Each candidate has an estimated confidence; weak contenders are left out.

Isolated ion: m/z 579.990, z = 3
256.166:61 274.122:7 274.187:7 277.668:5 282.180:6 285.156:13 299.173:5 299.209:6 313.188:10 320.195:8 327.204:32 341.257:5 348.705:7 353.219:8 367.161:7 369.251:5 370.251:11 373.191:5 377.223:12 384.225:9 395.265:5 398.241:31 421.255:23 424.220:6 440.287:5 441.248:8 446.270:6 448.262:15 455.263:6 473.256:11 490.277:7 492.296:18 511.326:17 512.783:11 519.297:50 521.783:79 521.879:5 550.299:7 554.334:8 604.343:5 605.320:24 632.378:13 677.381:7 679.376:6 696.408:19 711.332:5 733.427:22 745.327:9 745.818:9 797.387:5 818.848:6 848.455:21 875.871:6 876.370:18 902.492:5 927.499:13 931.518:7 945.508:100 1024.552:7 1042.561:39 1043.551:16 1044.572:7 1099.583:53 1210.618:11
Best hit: AALAALQGPPDTIAAMVK (prob. 99%)
Modified residues: none | Bond coverage: 13 of 17 | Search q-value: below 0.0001 | Protein match: Aminotransferase (MXAN_3386, Q1D6Z0) | Protein positions: 276-293 | Residues whose order the peaks leave open: A1-L3, M16-K18
Ion assignments:
ion	m/z
b3	256.166
int(AAM)	274.122
int(LQG)	299.173
a4	299.209
int(ALQ)	313.188
b4	327.204
int(GPPD)	367.161
int(LAAL)	369.251
int(AAMV)	373.191
y3	377.223
int(AALQ)	384.225
b5	398.241
y4	448.262
y9(2+)	473.256
b6	511.326
y10-H2O(2+)	512.783
y5	519.297
y10(2+)	521.783
y11(2+)	550.299
y12-H2O(2+)	605.320
y6	632.378
b8-NH3	679.376
b8	696.408
y7	733.427
y8	848.455
y9-H2O	927.499
y9	945.508
y10-H2O	1024.552
y10	1042.561
y11	1099.583
y12-NH3	1210.618

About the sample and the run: Organism(s): Myxococcus xanthus DK 1622. Experimental condition: strain: DK1622 background; material: cells. Protein cleavage by trypsin. Setup: Orbitrap Exploris 480, HCD.